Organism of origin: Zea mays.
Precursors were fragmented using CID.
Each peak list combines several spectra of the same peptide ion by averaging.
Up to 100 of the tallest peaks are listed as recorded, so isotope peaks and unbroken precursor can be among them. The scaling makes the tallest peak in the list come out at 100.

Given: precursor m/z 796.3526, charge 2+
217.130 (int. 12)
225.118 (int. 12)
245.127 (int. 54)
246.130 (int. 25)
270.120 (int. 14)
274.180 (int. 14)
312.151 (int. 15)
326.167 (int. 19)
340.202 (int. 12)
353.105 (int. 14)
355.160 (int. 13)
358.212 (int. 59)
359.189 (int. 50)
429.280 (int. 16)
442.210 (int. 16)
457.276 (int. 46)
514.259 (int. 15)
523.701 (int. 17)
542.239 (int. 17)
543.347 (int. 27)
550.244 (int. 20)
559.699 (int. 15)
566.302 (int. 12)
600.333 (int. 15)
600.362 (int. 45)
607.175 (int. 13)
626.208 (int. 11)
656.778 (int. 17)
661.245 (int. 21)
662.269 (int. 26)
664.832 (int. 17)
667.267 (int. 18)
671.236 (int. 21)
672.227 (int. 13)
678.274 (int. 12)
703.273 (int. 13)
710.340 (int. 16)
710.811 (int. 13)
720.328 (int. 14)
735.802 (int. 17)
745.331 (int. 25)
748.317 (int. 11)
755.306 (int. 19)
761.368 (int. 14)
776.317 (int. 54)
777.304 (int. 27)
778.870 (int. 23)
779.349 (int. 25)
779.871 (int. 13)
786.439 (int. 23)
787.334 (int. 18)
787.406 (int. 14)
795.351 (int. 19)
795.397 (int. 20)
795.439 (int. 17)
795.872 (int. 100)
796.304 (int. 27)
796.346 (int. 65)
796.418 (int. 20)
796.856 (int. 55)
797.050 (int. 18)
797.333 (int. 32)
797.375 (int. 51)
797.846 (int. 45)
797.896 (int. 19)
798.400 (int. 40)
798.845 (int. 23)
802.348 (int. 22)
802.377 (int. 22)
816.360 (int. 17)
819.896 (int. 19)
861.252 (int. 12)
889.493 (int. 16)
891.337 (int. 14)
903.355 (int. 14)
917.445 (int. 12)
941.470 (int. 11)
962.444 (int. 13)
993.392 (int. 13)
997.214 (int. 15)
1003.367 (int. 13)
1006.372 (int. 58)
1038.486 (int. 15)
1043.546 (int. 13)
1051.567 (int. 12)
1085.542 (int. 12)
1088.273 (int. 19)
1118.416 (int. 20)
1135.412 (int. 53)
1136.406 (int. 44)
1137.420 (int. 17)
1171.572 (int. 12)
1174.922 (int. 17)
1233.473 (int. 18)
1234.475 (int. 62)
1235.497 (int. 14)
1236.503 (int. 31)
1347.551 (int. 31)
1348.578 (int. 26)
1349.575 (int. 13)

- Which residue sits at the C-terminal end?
  K, lysine.

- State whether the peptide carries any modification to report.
  No, none.

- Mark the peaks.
  m/z 217.130: a2
m/z 245.127: b2
m/z 340.202: b3-H2O
m/z 358.212: b3
m/z 359.189: y3
m/z 429.280: a4
m/z 457.276: b4
m/z 559.699: y11-NH3++
m/z 662.269: y6
m/z 776.317: y8
m/z 787.334: p-H2O++
m/z 796.346: p++
m/z 796.856: p++ isotope
m/z 816.360: b7
m/z 891.337: y9
m/z 1006.372: y10
m/z 1135.412: y11
m/z 1136.406: y11 isotope
m/z 1137.420: y11 2nd isotope
m/z 1233.473: b12
m/z 1234.475: y12
m/z 1235.497: y12 isotope
m/z 1347.551: y13

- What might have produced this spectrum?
  1. MLLVEDDGGGMDPDK: 0.99